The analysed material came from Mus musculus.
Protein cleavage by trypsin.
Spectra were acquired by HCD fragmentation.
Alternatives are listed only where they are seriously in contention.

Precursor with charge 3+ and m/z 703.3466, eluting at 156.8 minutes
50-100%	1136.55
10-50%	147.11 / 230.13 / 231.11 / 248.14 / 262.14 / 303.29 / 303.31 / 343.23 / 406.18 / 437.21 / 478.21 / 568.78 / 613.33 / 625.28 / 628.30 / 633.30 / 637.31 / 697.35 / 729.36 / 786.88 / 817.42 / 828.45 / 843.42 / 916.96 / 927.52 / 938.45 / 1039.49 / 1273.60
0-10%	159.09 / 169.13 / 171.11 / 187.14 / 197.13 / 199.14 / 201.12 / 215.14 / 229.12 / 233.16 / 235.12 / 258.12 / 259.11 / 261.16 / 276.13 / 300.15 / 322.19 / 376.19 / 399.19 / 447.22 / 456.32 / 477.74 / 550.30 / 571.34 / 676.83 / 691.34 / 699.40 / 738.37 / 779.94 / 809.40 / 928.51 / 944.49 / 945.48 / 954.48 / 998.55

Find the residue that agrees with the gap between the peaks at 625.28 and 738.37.
Taking the difference yields 113.09, in agreement with leucine or isoleucine (L/I), residue mass 113.08.

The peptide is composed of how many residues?
It contains 18 residues.

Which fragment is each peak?
1136.55 -> y10, 697.35 -> parent-H2O³⁺, 786.88 -> y14²⁺, 637.31 -> y11²⁺, 916.96 -> y16²⁺, 147.11 -> y1, 248.14 -> a2, 817.42 -> b7-H2O, 843.42 -> y15²⁺, 1273.60 -> y11, 262.14 -> y2, 568.78 -> y10²⁺, 406.18 -> b3-NH3, 478.21 -> y4, 633.30 -> b5-H2O, 625.28 -> y5, 437.21 -> internal DAIH, 729.36 -> y13²⁺, 1039.49 -> y9, 938.45 -> y8, 628.30 -> y11-H2O²⁺, 322.19 -> internal AIH, 676.83 -> b12-H2O²⁺, 258.12 -> b2-H2O, 477.74 -> b8-H2O²⁺, 300.15 -> internal LDA, 954.48 -> b8-H2O, 809.40 -> y7, 233.16 -> internal FL-CO, 276.13 -> b2, 447.22 -> internal FLDA, 376.19 -> internal FLD, 738.37 -> y6, 229.12 -> internal LD, 235.12 -> internal HP, 201.12 -> internal LD-CO, 259.11 -> b2-NH3, 261.16 -> internal FL, 399.19 -> internal PTEA

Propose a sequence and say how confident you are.
QFFLDAIHPTEAIFSEDK
Conf.: 99%